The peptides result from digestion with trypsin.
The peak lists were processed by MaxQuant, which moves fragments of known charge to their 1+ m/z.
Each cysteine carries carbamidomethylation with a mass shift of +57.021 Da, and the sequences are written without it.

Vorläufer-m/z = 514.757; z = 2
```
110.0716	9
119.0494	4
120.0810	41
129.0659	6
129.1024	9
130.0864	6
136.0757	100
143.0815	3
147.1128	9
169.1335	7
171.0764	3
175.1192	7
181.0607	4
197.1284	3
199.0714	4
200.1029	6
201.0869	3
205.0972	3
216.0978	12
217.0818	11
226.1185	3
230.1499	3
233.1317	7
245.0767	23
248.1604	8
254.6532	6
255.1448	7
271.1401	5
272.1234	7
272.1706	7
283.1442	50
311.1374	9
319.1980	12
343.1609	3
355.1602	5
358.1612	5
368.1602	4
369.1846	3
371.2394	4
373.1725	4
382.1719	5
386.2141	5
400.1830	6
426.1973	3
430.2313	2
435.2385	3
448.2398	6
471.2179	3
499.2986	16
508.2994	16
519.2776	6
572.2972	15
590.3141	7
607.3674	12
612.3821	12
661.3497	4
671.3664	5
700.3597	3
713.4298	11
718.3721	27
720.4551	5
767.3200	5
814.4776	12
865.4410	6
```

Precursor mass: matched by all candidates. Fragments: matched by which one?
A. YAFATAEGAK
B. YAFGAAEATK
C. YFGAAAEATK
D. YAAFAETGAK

Candidate C: YFGAAAEATK.

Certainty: firm, 99%
Peak identities: immonium F at 120.0810 | internal GA at 129.0659 | y1-H2O+ at 129.1024 | y1-NH3+ at 130.0864 | immonium Y at 136.0757 | internal AA at 143.0815 | y1+ at 147.1128 | internal GAA at 200.1029 | internal AE at 201.0869 | internal FG at 205.0972 | y2-H2O+ at 230.1499 | y2+ at 248.1604 | internal GAAA at 271.1401 | internal AAE at 272.1234 | a2+ at 283.1442 | b2+ at 311.1374 | y3+ at 319.1980 | internal AAAE at 343.1609 | b3+ at 368.1602 | internal AEAT at 373.1725 | y4-H2O+ at 430.2313 | y4+ at 448.2398 | y5+ at 519.2776 | y6+ at 590.3141 | y7+ at 661.3497 | y8-H2O+ at 700.3597 | y8+ at 718.3721 | y9+ at 865.4410